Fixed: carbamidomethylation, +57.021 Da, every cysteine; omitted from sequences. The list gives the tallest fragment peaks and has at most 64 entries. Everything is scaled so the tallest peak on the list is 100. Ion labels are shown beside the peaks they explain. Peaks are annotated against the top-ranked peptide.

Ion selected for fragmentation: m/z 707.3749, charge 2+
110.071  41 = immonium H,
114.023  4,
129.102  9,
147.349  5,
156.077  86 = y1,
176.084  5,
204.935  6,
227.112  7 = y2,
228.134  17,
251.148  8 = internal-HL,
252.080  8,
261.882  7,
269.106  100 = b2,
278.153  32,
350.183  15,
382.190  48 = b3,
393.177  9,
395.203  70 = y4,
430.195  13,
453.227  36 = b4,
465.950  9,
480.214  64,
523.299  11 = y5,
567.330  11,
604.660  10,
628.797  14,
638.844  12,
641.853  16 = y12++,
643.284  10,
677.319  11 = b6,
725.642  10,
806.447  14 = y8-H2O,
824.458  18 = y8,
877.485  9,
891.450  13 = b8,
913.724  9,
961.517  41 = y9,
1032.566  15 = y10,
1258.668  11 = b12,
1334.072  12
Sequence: MHLAHSTLKPAAH (confidence 0.99)
Modified residues: none | Explained intensity: 65% | Cleavages seen: 10 of 12 | Protein match: Lymphotoxin-alpha (LTA, P01374) | Protein positions: 54-66

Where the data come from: Organism of origin: Homo sapiens. The data were collected using HCD fragmentation.